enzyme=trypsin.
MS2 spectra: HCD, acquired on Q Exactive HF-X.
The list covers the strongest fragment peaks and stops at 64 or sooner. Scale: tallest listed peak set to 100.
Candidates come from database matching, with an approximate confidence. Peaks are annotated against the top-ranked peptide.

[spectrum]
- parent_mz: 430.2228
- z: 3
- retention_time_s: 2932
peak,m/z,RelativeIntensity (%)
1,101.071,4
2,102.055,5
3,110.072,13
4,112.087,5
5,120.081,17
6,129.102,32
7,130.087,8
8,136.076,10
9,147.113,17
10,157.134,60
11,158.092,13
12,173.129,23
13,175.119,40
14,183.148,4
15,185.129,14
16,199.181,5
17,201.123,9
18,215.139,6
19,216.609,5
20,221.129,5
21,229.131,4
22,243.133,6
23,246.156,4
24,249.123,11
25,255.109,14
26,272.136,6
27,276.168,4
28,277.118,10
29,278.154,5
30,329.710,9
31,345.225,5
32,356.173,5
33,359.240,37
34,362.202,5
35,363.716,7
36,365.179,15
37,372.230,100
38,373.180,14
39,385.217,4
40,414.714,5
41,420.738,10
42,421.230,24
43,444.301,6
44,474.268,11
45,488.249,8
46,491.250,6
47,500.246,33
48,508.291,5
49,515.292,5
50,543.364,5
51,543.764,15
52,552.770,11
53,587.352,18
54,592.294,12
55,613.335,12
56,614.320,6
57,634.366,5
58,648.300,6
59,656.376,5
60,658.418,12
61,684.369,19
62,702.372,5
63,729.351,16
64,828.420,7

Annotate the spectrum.
147.113 = y1 +K | 362.202 = y3 +SQ | 491.250 = y4 +E | 592.294 = y5 +T | 729.351 = y6 +H | 365.179 = y6 2+ | 828.420 = y7 +V | 414.714 = y7 2+ | 488.249 = y8 2+ +F | 552.770 = y9 2+ +E | 185.129 = b2 +AL | 129.102 = y1-H2O | 130.087 = y1-NH3 | 356.173 = y6-H2O 2+ | 543.764 = y9-H2O 2+ | 157.134 = a2 | 101.071 = Q immonium | 102.055 = E immonium | 110.072 = H immonium | 120.081 = F immonium

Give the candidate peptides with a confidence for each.
ALEFVHTESQK
Chance of being right: 0.99